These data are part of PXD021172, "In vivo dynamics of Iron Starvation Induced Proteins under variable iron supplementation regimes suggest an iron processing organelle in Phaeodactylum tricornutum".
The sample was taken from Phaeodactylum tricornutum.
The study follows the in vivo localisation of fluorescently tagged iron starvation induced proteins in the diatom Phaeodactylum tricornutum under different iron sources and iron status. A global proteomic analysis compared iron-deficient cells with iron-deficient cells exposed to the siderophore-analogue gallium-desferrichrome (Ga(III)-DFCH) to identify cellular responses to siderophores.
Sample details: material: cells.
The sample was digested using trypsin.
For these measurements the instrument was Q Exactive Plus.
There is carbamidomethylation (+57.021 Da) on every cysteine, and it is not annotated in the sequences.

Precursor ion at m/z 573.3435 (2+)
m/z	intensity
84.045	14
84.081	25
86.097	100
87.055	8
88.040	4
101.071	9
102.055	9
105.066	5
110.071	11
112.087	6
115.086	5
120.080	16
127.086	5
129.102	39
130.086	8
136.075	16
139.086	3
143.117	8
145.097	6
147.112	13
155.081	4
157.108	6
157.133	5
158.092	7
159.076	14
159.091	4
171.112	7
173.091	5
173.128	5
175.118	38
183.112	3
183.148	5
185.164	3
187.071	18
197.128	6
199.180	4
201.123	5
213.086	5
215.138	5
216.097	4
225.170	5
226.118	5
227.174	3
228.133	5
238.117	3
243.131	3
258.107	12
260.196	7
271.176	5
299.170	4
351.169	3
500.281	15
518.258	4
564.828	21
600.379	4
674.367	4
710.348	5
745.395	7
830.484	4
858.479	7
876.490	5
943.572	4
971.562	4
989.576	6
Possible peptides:
  RIFEGAALLR	secure
Theoretical neutral mass: 1144.6717 Da
Mass error: +0.7 ppm
Share of listed intensity explained: 45%
Cleavages seen: 6 of 9
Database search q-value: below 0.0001
Protein match: Small ribosomal subunit protein uS4 N-terminal domain-containing protein (PTTT1_LOCUS29513, A0A8J9X856)
Residues: 61-70
Taxon: Phaeodactylum tricornutum
Assignments:
- y1, 175.118
- y6, 600.379
- y8, 876.490
- y9, 989.576
- b7, 745.395
- b8, 858.479
- b9, 971.562
- y1-H2O, 157.108
- y1-NH3, 158.092
- y2-NH3, 271.176
- a8, 830.484
- a9, 943.572
- prec-NH3^2+, 564.828
- internal EGA, 258.107
- Imm-E-H2O, 84.045
- Imm-L/I, 86.097
- Imm-E, 102.055
- Imm-R-NH3, 112.087
- Imm-F, 120.080